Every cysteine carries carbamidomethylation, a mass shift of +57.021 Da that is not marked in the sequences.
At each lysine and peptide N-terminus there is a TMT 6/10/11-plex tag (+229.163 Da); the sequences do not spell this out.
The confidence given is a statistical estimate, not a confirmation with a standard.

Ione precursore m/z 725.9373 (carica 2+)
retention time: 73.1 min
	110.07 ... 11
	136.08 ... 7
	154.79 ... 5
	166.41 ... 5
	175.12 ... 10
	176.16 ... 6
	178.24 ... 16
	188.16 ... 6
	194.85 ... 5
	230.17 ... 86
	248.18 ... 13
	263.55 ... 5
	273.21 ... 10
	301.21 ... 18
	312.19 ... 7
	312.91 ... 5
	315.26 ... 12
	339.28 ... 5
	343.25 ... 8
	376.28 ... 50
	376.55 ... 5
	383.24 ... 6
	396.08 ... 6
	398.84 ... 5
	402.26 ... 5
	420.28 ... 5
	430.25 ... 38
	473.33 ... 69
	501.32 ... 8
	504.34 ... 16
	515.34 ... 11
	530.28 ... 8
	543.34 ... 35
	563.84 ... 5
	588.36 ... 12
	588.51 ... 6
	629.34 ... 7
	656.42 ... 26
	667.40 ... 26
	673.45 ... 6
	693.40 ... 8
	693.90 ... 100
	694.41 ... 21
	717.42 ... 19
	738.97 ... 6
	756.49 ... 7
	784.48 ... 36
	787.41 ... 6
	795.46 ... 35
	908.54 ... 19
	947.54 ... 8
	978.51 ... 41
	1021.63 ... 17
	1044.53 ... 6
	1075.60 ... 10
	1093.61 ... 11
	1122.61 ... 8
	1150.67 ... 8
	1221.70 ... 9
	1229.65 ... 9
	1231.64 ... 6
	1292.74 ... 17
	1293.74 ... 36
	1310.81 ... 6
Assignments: 376.28: y1 +K; 504.34: y2 +Q; 667.40: y3 +Y; 795.46: y4 +Q; 908.54: y5 +I; 1021.63: y6 +L; 1150.67: y7 +E; 301.21: b1 +A; 430.25: b2 +E; 543.34: b3 +L; 656.42: b4 +I; 784.48: b5 +Q; 947.54: b6 +Y; 1075.60: b7 +Q; 273.21: a1; 402.26: a2; 515.34: a3; 756.49: a5; 717.42: parent-NH3^2; 136.08: immonium Y; 230.17: intact tag
Rank 1: AELIQYQK (confidence 99%)
Formula: C61[13C]8H113N13[15N]2O18
Calculated monoisotopic mass: 1449.8597 Da
Explained intensity: 47%
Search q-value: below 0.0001
Neutral mass: 1449.860 Da
Order taken from the database: none

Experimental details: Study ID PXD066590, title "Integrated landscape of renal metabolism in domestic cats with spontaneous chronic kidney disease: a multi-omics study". Taxon: Felis catus. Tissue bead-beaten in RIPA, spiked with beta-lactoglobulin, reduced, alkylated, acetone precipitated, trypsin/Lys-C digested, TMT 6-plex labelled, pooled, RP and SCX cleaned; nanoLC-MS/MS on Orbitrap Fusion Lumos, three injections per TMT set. Sample details: material: kidney cortex. Cleavage enzyme: trypsin. MS instrument: Orbitrap Fusion Lumos.